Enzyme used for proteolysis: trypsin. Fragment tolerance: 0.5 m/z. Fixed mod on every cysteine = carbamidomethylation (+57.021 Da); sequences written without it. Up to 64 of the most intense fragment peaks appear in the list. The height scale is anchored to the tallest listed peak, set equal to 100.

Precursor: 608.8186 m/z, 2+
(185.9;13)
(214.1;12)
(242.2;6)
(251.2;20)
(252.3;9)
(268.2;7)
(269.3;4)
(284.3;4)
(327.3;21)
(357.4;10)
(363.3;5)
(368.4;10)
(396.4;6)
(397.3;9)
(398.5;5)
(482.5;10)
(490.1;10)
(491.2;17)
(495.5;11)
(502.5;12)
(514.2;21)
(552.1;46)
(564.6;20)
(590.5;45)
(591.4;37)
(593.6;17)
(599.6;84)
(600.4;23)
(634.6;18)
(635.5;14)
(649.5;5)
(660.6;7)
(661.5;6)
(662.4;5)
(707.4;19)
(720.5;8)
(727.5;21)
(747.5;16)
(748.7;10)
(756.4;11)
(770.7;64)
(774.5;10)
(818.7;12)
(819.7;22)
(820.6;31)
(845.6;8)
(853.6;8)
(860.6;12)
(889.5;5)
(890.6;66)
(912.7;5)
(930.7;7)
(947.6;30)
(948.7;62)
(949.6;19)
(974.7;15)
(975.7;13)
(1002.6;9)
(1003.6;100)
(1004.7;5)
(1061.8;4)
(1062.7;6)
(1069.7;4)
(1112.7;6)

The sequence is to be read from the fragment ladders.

For precursor m/z 608.8186 and charge 2+: neutral mass 1215.623 Da.

For the y series, read from the C-terminus and start from water plus a proton (19.018):
y ion 242.2: +223.2 = a gap, left open
y ion 357.4: +115.2 = D
y ion 727.5: +370.1 = a gap, left open
y ion 890.6: +163.1 = Y
y ion 1003.6: +113.0 = L/I
From the final y ion to the whole peptide (MH+): 213.0 = possibly G + R, or N + V (order not shown)

b series (read from the N-terminus; start 1.007, a proton):
b2 214.1: +213.1 = possibly G + R, or N + V (order not shown)
b3 327.3: +113.2 = L/I
b ion 747.5: +420.2 = a gap, left open
b ion 860.6: +113.1 = L/I
b ion 1062.7: +202.1 = possibly A + M, or D + S, or T + T (order not shown)
Going from the last b ion to the whole peptide (MH+ minus water): 135.9 = a gap, left open

Across the two ladders, b 747.5 to the complement of y 727.5: 257.4 = possibly A + W, or C(+57.02) + P, or E + K/Q, or R + T (order not shown)
Across the two ladders, b 1062.7 to the complement of y 242.2: 87.3 = S

Putting the steps together: (213.1 Da)LY(257.4 Da)LDS(135.9 Da). This is not a full sequence. Read L as L or I.

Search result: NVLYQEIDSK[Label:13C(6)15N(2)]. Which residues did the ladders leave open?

NV accounts for the 213.1 gap (calc. 213.111).
QE accounts for the 257.4 gap (calc. 257.101).
K[Label:13C(6)15N(2)] accounts for the 135.9 gap (calc. 136.109).
Whole peptide: calculated 1215.623 Da, measured 1215.623.

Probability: 0.99
Interpreted peaks: y2+ 242.2, y3+ 357.4, y6+ 727.5, y7+ 890.6, y8+ 1003.6, y8++ 502.5, y9++ 552.1, b2+ 214.1, b3+ 327.3, b6+ 747.5, b7+ 860.6, b9+ 1062.7, a8+ 947.6, b6+ isotope 748.7, y8+ isotope 1004.7